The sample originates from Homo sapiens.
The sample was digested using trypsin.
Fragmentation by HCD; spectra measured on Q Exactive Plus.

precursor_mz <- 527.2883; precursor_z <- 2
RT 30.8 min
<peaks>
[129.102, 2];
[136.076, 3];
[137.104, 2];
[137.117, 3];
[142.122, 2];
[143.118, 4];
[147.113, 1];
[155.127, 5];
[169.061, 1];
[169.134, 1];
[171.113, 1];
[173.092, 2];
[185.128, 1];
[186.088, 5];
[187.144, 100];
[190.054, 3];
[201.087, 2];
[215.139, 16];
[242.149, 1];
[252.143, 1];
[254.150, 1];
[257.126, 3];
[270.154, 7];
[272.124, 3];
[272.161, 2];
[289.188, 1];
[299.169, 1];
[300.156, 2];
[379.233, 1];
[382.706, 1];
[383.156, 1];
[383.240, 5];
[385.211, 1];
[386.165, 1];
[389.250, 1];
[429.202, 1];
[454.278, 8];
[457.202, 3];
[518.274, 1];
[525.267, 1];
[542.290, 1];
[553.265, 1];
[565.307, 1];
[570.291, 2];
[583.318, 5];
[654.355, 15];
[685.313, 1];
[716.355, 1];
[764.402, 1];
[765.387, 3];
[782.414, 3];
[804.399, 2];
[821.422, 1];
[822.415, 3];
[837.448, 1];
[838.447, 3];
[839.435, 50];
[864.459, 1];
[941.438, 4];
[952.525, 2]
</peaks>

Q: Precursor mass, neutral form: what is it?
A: From (m/z − 1.00728) × 2 we get 1052.562 Da.

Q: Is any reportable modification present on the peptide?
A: Yes, it bears a heavy SILAC label on K10.

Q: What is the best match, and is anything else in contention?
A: TLGQAEALDK[Label:13C(6)15N(2)]
Match confidence: confident

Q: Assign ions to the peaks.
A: 187.144 -> a2, 839.435 -> y8, 215.139 -> b2, 654.355 -> y6, 454.278 -> y4, 270.154 -> y2, 383.240 -> y3, 155.127 -> y1, 583.318 -> y5, 186.088 -> int. GQ, 143.118 -> int. LG-CO, 272.124 -> int. AEA, 782.414 -> y7, 765.387 -> y7-NH3, 137.117 -> y1-H2O, 822.415 -> y8-NH3, 257.126 -> int. GQA, 201.087 -> int. AE, 272.161 -> b3, 173.092 -> int. AE-CO, 300.156 -> int. ALD, 952.525 -> y9, 382.706 -> y7-H2O++, 565.307 -> y5-H2O, 254.150 -> b3-H2O, 171.113 -> int. LG, 185.128 -> int. AL, 299.169 -> int. LGQ, 252.143 -> y2-H2O, 386.165 -> int. GQAE, 821.422 -> y8-H2O, 385.211 -> int. AEAL, 764.402 -> y7-H2O

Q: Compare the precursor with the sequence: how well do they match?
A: The m/z calculates to 527.2869, so the error is +2.6 ppm.

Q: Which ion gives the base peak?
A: m/z: 187.144 | Ion: a2 | Description: the first 2 residues (TL), charge 1+, minus CO

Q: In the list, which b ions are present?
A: b2 and b3.